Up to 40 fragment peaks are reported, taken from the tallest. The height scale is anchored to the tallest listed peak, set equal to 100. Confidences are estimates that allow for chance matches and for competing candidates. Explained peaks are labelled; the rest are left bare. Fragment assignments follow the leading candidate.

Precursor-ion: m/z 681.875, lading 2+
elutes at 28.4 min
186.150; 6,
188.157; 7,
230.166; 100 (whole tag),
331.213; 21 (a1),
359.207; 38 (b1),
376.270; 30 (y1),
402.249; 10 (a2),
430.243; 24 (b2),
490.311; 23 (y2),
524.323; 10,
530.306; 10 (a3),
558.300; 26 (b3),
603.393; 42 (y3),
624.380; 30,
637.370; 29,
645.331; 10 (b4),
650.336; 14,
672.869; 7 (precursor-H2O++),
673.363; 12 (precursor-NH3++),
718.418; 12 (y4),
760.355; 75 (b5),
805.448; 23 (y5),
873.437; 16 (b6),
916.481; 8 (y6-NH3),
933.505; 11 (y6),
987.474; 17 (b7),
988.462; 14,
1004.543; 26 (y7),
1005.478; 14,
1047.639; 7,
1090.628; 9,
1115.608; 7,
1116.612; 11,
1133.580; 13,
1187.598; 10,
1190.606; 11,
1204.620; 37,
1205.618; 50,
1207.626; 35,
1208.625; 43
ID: (+229.16)-EAQSDLNK(+229.16)
Est. probability: 0.99
Modified residues: a TMT 6/10/11-plex tag on the N-terminus and a TMT 6/10/11-plex tag on K8
Share of listed intensity explained: 60%
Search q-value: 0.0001
From protein: E3 ubiquitin-protein ligase BRE1A (Rnf20, Q5DTM8)
Position in protein: 503-510
Neutral mass: 1361.735 Da
Order not shown by the fragments: none

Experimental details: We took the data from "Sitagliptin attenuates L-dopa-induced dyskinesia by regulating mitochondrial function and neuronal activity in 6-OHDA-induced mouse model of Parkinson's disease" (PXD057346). Species of origin: Mus musculus. Sample details: run type: fraction series; material: striatum; mixed conditions: vehicle + L-dopa and sitagliptin + L-dopa; fraction: fraction 01. Protease: trypsin. Setup: Orbitrap Exploris 240, HCD.